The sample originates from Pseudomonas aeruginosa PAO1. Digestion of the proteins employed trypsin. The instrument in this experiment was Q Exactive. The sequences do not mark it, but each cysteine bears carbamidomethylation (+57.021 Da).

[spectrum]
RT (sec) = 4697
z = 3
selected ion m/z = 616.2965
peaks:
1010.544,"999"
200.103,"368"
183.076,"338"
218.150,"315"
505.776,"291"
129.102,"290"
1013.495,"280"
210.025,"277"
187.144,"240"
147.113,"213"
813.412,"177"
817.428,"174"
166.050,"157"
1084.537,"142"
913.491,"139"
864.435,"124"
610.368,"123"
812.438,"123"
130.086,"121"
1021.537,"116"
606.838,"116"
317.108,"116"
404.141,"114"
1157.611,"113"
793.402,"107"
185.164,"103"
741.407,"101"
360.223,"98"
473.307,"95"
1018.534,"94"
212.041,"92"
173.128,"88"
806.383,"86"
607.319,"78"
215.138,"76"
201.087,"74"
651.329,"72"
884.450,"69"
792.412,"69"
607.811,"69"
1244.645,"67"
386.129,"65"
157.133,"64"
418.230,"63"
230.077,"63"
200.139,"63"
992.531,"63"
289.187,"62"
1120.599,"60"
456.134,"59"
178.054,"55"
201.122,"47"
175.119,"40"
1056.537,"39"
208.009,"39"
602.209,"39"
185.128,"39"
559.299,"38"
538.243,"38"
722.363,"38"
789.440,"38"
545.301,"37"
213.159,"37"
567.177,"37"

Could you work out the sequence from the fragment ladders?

Given a precursor m/z of 616.2965 and a charge of 3+, the neutral mass equals 1845.868 Da.

Reading from the C-terminal end, the y series starts at water plus a proton (19.018):
y1 147.113: +128.095 = K
y2 218.150: +71.037 = A
y3 289.187: +71.037 = A
y4 360.223: +71.036 = A
y5 473.307: +113.084 = L/I
y6 610.368: +137.061 = H
y7 741.407: +131.039 = M
y8 812.438: +71.031 = A
y9 913.491: +101.053 = T
y10 1010.544: +97.053 = P
y11 1157.611: +147.067 = F
y12 1244.645: +87.034 = S
Gap between the last y ion and the whole peptide (MH+): 602.23 = a stretch of undetermined residues

From these steps alone: {602.23}SFPTAMHLAAAK. Any L could be I.

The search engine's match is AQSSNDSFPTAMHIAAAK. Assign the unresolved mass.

Gap 602.23 -> AQSSND (602.230)
Calculated mass 1845.868 Da; observed 1845.868 Da.

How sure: near certain
Peak annotations: y1-H2O 129.10, y1-NH3 130.09, y1 147.11, internal IA-CO 157.13, b2-NH3 183.08, internal IA 185.13, b2 200.10, y2-H2O 200.14, y2-NH3 201.12, y2 218.15, internal ND 230.08, y3 289.19, internal SND 317.11, y4 360.22, internal SSND 404.14, y5 473.31, y10²⁺ 505.78, internal PTAMH 538.24, y6 610.37, internal PTAMHI 651.33, y7 741.41, y8 812.44, y9 913.49, y10-H2O 992.53, y10 1010.54, y11 1157.61, y12 1244.65